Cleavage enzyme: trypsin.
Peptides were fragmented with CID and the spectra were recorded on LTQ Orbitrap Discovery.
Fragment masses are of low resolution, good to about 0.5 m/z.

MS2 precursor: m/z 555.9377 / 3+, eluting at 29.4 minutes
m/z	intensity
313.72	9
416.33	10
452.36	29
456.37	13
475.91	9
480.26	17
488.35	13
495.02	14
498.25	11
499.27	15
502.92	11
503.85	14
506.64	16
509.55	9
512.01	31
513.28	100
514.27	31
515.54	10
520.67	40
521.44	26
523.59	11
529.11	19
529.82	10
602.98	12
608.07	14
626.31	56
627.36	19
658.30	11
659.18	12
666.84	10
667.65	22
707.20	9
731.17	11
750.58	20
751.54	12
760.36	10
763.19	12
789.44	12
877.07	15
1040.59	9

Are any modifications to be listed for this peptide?
Yes (carbamidomethylation on the N-terminus and oxidation on M1).

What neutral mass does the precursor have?
The neutral mass is 1664.791 Da, from (m/z − 1.00728) × 3.

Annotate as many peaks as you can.
456.37 = y4; 513.28 = y5 +G; 626.31 = y6 +L; 313.72 = y6^2; 789.44 = y7 +Y; 452.36 = y8^2 +N; 602.98 = y11^2 +TAE; 667.65 = y12^2 +E; 763.19 = b6; 1040.59 = b8 +NY; 520.67 = b8^2; 760.36 = b13^2; 512.01 = b8-18^2; 514.27 = y5 13C; 627.36 = y6 13C

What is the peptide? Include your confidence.
(cam)-M(ox)KETAENYLGHTAK
P(correct): 90%